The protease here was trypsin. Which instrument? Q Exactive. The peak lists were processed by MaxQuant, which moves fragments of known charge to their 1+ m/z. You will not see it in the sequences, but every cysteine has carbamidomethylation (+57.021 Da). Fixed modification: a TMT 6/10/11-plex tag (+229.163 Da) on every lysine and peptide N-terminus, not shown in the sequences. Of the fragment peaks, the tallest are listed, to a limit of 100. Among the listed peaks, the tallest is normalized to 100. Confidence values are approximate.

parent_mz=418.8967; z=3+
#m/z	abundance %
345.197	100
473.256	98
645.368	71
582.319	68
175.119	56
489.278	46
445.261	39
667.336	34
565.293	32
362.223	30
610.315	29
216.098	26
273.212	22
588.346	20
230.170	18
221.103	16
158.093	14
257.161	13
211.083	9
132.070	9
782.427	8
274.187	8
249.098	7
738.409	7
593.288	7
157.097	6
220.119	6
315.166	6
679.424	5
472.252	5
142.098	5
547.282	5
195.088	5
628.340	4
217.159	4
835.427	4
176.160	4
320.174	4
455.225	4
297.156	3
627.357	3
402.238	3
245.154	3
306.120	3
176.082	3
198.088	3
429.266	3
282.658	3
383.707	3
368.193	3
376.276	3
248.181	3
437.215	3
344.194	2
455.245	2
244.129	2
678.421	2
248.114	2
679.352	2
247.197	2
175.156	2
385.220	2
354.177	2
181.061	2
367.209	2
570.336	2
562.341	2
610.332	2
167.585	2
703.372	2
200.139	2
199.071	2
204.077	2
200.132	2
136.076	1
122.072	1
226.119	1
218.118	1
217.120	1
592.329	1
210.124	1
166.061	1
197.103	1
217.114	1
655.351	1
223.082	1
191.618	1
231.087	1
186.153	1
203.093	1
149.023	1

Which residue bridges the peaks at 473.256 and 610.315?
Gap 137.059: histidine (H), residue mass 137.059.

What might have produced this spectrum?
DQHGVSQVR, probability 99%

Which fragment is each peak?
175.119 -> y1, 274.187 -> y2, 489.278 -> y4, 588.346 -> y5, 645.368 -> y6, 782.427 -> y7, 345.197 -> b1, 473.256 -> b2, 610.315 -> b3, 667.336 -> b4, 383.707 -> b5 2+, 158.093 -> y1-NH3, 257.161 -> y2-NH3, 385.220 -> y3-NH3, 472.252 -> y4-NH3, 570.336 -> y5-H2O, 627.357 -> y6-H2O, 628.340 -> y6-NH3, 455.245 -> b2-H2O, 593.288 -> b3-NH3, 835.427 -> b6-H2O, 445.261 -> a2, 582.319 -> a3, 157.097 -> int(GV), 195.088 -> int(HG), 198.088 -> int(SQ-H2O), 216.098 -> int(SQ), 226.119 -> int(GVS-H2O), 244.129 -> int(GVS), 297.156 -> int(VSQ-H2O), 315.166 -> int(VSQ), 230.170 -> cleaved tag

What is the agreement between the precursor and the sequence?
The theoretical m/z is 418.8966, which gives an error of +0.3 ppm.

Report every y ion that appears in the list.
y1, y2, y4, y5, y6 and y7.